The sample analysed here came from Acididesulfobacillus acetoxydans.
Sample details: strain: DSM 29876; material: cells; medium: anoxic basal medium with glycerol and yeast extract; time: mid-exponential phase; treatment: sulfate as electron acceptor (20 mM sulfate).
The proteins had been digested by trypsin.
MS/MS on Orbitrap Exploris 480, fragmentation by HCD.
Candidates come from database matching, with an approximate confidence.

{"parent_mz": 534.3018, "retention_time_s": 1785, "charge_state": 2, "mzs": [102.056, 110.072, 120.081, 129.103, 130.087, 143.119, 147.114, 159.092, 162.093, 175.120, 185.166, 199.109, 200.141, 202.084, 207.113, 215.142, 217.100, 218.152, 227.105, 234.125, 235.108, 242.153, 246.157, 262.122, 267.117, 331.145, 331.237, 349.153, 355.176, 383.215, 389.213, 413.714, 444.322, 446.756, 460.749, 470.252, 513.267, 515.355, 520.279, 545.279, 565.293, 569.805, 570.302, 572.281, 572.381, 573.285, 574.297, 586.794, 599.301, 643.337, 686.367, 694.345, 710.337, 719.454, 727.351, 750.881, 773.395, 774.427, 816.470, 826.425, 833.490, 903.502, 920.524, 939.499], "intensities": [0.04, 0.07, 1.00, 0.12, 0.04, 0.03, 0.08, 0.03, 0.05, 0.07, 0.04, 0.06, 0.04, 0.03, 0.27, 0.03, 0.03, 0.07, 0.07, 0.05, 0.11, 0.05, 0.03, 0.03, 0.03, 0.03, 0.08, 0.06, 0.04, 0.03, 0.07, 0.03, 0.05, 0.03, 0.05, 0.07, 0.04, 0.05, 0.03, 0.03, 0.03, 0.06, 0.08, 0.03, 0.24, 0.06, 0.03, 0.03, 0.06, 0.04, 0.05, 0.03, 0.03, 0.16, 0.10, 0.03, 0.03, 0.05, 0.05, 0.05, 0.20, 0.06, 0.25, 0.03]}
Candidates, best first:
  FSNFGALLAK - high
Mods: none; Formula: C51H78N12O13; Calculated mass: 1066.5811 Da; Precursor error: +7.4 ppm; Share of listed intensity explained: 63%; Species: Acididesulfobacillus acetoxydans; Precursor neutral mass: 1066.589 Da
Ion assignments: y1 (147.11); y2 (218.15); y3 (331.24); y4 (444.32); y5 (515.36); y6 (572.38); y7 (719.45); y8 (833.49); y9 (920.52); b2 (235.11); b3 (349.15); y1-18 (129.10); y1-17 (130.09); y2-18 (200.14); y8-17 (816.47); y9-17 (903.50); b2-18 (217.10); b3-18 (331.15); a2 (207.11); int SN (202.08); int NF-28 (234.13); int NF (262.12); F immonium (120.08)
Likely co-fragmented peptide: IGAGHLHPHFAFVDPELVQESHAR/5 at m/z 533.68, with y1 (175.12); b3 (242.15); y2 (246.16); y3 (383.22); y4 (470.25); y6 (727.35); y7 (826.43)